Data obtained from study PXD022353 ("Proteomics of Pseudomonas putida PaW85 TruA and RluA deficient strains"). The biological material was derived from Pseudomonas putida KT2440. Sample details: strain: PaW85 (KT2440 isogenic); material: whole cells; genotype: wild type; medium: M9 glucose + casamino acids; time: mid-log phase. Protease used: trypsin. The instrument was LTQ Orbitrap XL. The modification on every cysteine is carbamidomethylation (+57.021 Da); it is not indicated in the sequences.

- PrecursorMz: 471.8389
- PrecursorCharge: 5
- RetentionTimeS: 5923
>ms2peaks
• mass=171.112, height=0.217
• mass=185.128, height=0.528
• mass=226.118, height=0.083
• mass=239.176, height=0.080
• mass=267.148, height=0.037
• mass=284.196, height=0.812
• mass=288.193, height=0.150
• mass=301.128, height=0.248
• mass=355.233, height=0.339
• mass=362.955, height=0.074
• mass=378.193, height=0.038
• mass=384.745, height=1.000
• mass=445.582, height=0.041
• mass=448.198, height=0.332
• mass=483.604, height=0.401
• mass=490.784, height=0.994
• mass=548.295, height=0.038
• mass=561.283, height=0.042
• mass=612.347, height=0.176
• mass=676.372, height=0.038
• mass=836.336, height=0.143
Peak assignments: 384.745: y7²⁺, 490.784: y9²⁺, 548.295: y10²⁺, 612.347: y11²⁺, 676.372: y12²⁺, 483.604: y13³⁺, 301.128: b2, 448.198: b3, 561.283: b4, 836.336: b6, 171.112: AV internal, 226.118: PQ internal, 284.196: AVI internal
Suggested sequence: YHFLCDAPQKDPDGRPAVIR, probability 99%
Theoretical neutral mass: 2354.1590 Da; Mass error: -0.4 ppm; Bond coverage: 10 of 19; Protein: DNA topoisomerase 1 (topA, Q88KZ9); Position in protein: 814-833; Measured neutral mass: 2354.158 Da; Residues the ladder does not order: Y1-H2, C5-D6, P12-D13, G14-R20